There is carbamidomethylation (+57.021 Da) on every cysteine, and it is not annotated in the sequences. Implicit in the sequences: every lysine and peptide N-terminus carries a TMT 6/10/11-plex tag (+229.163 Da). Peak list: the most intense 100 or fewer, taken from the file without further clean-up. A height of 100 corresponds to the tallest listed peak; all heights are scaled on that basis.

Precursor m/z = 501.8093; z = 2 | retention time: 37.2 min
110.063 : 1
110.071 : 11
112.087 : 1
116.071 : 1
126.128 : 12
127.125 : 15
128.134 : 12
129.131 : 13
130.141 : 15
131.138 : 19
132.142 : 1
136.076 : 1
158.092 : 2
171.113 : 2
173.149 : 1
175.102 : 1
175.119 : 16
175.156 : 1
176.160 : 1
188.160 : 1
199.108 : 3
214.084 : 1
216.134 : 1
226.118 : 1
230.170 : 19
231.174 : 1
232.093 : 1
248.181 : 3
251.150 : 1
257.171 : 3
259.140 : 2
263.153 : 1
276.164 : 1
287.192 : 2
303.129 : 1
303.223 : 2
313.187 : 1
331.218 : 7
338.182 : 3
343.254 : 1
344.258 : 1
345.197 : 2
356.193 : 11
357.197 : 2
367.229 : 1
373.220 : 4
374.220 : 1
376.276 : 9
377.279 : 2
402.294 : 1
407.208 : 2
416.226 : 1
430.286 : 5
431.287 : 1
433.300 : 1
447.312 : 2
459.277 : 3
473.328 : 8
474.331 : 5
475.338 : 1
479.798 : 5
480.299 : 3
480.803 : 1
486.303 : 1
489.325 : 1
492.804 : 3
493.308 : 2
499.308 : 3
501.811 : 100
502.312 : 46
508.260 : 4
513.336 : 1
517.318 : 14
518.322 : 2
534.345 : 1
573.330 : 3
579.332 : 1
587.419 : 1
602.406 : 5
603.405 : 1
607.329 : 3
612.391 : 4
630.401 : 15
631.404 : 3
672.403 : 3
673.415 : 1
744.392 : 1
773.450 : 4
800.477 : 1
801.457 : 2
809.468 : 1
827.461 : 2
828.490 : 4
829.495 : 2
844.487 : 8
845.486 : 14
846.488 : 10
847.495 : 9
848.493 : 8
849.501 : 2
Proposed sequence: TVSLPTR
How sure: confident, 99%
Runners-up: n/a
Modified residues: only the fixed ones
Theoretical neutral mass: 1001.6072 Da
Intensity explained: 68%
Bond coverage: 6 of 6
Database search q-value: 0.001
Observed mass: 1001.604 Da
Annotation: 501.811: p²⁺ | 502.312: p²⁺ M+1 | 230.170: tag ion | 131.138: tag reporter | 175.119: y1 | 127.125: tag reporter | 630.401: b4 | 130.141: tag reporter | 517.318: b3 | 129.131: tag reporter | 128.134: tag reporter | 126.128: tag reporter | 356.193: y3-NH3 | 331.218: b1 | 430.286: b2 | 602.406: a4 | 612.391: b4-H2O | 373.220: y3 | 672.403: y6 | 492.804: p-H2O²⁺ | 631.404: b4 M+1 | 499.308: b3-H2O | 573.330: y5 | 518.322: b3 M+1 | 303.223: a1 | 158.092: y1-NH3 | 493.308: p-H2O²⁺ M+1 | 357.197: y3-NH3 M+1 | 259.140: y2-NH3 | 431.287: b2 M+1 | 112.087: R-NH3 immonium | 486.303: y4 | 402.294: a2 | 489.325: a3 | 231.174: tag ion M+1 | 603.405: a4 M+1 | 276.164: y2 | 132.142: tag reporter M+1 | 374.220: y3 M+1

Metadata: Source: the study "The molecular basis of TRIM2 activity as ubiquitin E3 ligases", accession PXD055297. Species in the dataset: Homo sapiens and Mus musculus. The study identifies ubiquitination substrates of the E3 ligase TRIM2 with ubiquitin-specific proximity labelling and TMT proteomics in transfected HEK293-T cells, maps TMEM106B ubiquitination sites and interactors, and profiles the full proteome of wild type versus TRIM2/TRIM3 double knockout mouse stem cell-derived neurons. Lysis, reduction/alkylation, SP3 trypsin digestion, TMT isobaric labelling, pooling, offline high pH reversed-phase fractionation; nanoLC C18 with DDA on Orbitrap Fusion Lumos, positive mode. Sample details: method: TMT isobaric labelling, high pH reversed-phase fractionation, nanoLC-MS/MS DDA; fraction: fraction 10. Protease for the digest: trypsin. The experiment used HCD for fragmentation.